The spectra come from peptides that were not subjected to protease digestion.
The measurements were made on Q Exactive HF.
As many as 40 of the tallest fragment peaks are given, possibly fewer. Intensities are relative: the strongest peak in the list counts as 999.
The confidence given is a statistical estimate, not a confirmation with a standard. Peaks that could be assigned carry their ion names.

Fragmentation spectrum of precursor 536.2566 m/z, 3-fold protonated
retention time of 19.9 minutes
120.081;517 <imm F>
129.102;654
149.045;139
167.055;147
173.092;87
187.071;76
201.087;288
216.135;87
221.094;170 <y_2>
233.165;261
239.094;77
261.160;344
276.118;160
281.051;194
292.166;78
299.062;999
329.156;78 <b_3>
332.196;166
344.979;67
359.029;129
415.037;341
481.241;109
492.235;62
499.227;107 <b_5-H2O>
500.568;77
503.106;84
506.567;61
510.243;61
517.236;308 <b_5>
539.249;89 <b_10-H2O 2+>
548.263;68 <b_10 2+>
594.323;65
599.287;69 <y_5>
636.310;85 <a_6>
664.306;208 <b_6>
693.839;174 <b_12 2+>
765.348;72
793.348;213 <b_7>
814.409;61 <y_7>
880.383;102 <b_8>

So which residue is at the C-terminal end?
Alanine, i.e. A.

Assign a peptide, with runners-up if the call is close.
RGDSTFESKSYKMA
Conf.: 99%
Other possibilities: n/a

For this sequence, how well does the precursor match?
Error in ppm: +1.4 (calculated m/z 536.2558).

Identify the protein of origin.
Fibrinogen alpha chain (FGA, P02671), residues 591 to 604.

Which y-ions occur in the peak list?
y2, y5 and y7.

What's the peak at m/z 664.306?
m/z 664.306 is identified as b_6, representing the first 6 residues (RGDSTF), charge 1+.